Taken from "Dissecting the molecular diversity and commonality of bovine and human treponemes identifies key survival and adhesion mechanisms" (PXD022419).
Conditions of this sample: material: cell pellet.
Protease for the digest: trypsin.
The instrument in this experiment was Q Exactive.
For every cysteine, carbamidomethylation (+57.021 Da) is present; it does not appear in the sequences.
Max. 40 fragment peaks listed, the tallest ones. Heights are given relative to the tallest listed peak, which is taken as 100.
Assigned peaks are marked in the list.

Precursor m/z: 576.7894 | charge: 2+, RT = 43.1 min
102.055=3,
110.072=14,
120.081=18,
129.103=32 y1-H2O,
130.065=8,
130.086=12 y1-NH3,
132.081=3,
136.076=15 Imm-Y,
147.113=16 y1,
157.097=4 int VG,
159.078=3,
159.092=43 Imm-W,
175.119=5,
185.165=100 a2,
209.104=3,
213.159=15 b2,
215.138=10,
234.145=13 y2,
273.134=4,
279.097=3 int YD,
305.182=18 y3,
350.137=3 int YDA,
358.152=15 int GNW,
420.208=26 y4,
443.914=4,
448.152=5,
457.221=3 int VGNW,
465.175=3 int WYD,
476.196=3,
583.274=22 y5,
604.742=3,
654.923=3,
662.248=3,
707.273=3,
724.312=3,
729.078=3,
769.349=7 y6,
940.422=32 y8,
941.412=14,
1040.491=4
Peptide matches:
  IVGNWYDASK (99%)
Chemical formula: C53H77N13O16
Precursor mass error: +2.7 ppm
Backbone bonds with an ion: 7 of 9
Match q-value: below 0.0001
Precursor neutral mass: 1151.564 Da
Order not fixed by the main ion series: I1-V2, G3-N4